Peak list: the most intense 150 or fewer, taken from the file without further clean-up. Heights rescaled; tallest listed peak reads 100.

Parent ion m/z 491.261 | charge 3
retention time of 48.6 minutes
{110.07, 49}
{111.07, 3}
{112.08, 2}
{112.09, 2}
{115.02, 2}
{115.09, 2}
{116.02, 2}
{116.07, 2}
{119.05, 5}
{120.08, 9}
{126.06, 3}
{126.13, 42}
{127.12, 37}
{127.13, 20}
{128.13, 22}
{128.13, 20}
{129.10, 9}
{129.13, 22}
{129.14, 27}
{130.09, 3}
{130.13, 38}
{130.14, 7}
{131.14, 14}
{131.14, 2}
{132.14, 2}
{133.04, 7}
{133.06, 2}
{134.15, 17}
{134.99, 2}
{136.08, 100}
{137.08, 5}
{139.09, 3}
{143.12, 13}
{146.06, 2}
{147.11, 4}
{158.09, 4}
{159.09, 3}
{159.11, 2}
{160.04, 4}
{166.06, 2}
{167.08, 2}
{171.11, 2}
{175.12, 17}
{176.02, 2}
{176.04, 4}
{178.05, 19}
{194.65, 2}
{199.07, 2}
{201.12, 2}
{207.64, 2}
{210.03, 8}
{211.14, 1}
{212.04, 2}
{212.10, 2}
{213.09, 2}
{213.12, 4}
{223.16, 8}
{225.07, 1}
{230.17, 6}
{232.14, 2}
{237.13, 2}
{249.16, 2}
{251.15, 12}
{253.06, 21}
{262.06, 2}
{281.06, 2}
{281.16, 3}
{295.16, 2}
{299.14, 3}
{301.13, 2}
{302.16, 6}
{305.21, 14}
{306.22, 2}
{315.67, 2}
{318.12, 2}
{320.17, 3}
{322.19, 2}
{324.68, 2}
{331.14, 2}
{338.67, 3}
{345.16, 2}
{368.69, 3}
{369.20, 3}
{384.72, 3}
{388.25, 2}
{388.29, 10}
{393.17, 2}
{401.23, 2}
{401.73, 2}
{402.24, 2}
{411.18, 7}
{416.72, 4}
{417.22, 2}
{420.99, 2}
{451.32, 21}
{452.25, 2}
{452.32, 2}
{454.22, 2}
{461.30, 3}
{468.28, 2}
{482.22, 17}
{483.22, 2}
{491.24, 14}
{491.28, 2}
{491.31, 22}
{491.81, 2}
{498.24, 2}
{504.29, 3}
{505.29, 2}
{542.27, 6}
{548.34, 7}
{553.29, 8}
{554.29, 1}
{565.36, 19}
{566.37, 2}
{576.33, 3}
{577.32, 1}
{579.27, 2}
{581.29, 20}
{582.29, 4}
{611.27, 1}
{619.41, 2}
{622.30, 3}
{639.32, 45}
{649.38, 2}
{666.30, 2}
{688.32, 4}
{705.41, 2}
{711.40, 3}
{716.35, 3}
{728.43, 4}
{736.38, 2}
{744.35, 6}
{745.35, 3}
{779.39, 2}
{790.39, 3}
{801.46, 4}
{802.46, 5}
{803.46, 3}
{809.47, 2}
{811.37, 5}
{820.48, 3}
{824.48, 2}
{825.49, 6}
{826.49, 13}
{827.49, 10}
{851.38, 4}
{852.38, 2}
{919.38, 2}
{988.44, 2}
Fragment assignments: 110.07 [immonium H] | 111.07 [immonium H isotope] | 126.13 [tag reporter] | 127.12 [tag reporter] | 127.13 [tag reporter] | 128.13 [tag reporter] | 128.13 [tag reporter] | 129.13 [tag reporter] | 129.14 [tag reporter] | 130.13 [tag reporter] | 130.14 [tag reporter] | 131.14 [tag reporter] | 131.14 [tag reporter] | 132.14 [tag reporter] | 133.04 [immonium C(cam)] | 134.15 [tag reporter] | 136.08 [immonium Y] | 137.08 [immonium Y isotope] | 143.12 [internal-AV-CO] | 171.11 [internal-AV] | 223.16 [a2] | 251.15 [b2] | 305.21 [tag ion] | 306.22 [tag ion isotope] | 331.14 [internal-C[Carbamidomethyl]AV] | 345.16 [internal-LC[Carbamidomethyl]A] | 393.17 [b3-H2O] | 411.18 [b3] | 451.32 [y1] | 452.32 [y1 isotope] | 454.22 [a4] | 482.22 [b4] | 483.22 [b4 isotope] | 548.34 [y2-NH3] | 553.29 [a5] | 554.29 [a5 isotope] | 565.36 [y2] | 566.37 [y2 isotope] | 581.29 [b5] | 582.29 [b5 isotope] | 711.40 [y3-NH3] | 716.35 [a6] | 728.43 [y3] | 744.35 [b6] | 745.35 [b6 isotope]
Peptide: HLC[Carbamidomethyl]AVYYNK[TMTpro] [0.99]
Molecular formula: C61[13C]7H103N15[15N]2O17S; Monoisotopic mass: 1470.7614 Da; Intensity explained: 59%; Bond coverage: 7 of 8; Organism: Mus musculus; Residues whose order the peaks leave open: H1-L2

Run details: The study's record names Acyrthosiphon pisum and Mus musculus. Recorded for this sample: material: tissue membrane protein fraction (pooled TMT mix of six tissues); tmt channels: kidney, heart, brain, liver, brown adipose tissue, white adipose tissue (2 replicates each), tissue mixture; extract: SDC-ACE enriched de-palmitoylated peptides; method: TMTpro labelling, high pH RP fractionation, Orbitrap Exploris 480, HCD; fraction: high pH fraction 04. Enzyme used for proteolysis: trypsin. The method of fragmentation was HCD.